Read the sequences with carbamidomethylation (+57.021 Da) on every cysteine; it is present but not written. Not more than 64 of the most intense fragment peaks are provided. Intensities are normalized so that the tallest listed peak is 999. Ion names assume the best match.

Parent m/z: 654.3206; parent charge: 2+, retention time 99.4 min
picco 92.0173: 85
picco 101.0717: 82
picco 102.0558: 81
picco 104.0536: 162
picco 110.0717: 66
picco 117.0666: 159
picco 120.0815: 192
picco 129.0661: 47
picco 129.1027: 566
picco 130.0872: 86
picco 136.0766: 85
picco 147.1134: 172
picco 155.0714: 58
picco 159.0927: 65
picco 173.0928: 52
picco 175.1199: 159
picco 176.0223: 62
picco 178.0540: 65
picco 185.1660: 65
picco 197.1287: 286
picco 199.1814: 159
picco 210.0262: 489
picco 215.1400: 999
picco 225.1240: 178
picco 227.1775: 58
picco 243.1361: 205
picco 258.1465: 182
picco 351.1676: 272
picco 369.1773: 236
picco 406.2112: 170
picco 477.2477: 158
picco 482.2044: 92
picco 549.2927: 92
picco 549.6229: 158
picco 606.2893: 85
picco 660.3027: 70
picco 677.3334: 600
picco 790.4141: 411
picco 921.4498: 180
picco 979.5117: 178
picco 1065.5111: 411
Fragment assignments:
* 147.1134 = y1 +K
* 406.2112 = y3 +MQ
* 477.2477 = y4 +A
* 606.2893 = y5 +E
* 677.3334 = y6 +A
* 790.4141 = y7 +I
* 921.4498 = y8 +M
* 1065.5111 = y10 +GS
* 243.1361 = b2 +EI
* 129.1027 = y1-H2O
* 130.0872 = y1-NH3
* 258.1465 = y2-NH3
* 660.3027 = y6-NH3
* 225.1240 = b2-H2O
* 369.1773 = b4-H2O
* 102.0558 = a1
* 215.1400 = a2
* 101.0717 = imm. Q
* 104.0536 = imm. M
Best candidate: EIGSMIAEAMQK
Est. probability: 0.99
Modifications: none
Calculated monoisotopic mass: 1306.6261 Da
Error: +0.4 ppm
Matched intensity: 63%
Bonds covered: 8 of 11
Measured neutral mass: 1306.627 Da

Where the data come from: The sample was digested using trypsin. Note that the instrument was Q Exactive.